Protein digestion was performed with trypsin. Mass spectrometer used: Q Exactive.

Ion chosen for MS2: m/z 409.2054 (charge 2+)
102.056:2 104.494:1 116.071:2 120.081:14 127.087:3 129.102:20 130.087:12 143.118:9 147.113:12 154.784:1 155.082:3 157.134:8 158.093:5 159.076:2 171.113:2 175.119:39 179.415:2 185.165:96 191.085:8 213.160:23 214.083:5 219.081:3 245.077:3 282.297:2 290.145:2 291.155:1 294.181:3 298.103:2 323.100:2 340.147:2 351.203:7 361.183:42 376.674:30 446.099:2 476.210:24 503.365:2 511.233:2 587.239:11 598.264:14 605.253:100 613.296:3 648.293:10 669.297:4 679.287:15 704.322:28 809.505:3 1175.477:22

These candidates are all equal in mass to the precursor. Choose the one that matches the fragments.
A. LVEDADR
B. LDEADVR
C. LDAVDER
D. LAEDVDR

Option A, LVEDADR. Ion matches (b and y): 7 for A, 2 for B, 2 for C and 3 for D.

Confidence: confident
Fragment annotation: y5 = 605.25; a2 = 185.17; y3 = 361.18; y1 = 175.12; y6 = 704.32; y4 = 476.21; b2 = 213.16; y5-H2O = 587.24; y1-NH3 = 158.09; int. ED = 245.08; y2 = 290.15; imm(E) = 102.06